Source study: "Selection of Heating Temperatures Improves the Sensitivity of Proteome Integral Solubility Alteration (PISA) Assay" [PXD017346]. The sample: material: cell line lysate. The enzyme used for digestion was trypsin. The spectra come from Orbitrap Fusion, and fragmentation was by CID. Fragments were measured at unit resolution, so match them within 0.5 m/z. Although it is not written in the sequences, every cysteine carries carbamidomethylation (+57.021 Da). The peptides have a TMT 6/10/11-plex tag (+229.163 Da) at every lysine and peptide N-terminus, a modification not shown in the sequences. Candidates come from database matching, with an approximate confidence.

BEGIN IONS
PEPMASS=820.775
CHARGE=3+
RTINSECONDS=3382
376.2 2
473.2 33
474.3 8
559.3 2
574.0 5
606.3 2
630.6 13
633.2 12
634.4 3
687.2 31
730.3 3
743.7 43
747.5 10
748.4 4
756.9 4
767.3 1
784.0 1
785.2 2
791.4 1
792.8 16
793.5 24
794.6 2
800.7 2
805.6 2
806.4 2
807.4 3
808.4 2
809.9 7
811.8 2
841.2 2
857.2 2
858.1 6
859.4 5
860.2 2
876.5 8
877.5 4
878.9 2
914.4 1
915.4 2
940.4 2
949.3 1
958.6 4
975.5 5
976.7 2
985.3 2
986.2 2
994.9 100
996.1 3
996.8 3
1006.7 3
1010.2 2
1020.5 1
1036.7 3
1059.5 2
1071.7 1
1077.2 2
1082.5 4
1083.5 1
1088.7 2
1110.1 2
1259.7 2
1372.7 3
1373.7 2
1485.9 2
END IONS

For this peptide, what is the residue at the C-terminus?
K, that is, lysine.

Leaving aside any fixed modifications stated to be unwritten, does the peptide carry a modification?
No.

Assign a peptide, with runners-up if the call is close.
GMGMNSPELLLLVENCPK - almost certain, 99%

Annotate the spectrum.
376.2	y(1)+
473.2	y(2)+
474.3	y(2)+ isotope
574.0	b(9)++
630.6	b(10)++
633.2	y(3)+
634.4	y(3)+ isotope
687.2	b(11)++
730.3	y(4)-NH3+
743.7	b(12)++
747.5	y(4)+
748.4	y(4)+ isotope
792.8	b(13)++
807.4	b(6)+
859.4	y(5)-NH3+
860.2	y(5)-NH3+ isotope
876.5	y(5)+
877.5	y(5)+ isotope
975.5	y(6)+
976.7	y(6)+ isotope
994.9	b(16)++
1372.7	b(11)+
1373.7	b(11)+ isotope
1485.9	b(12)+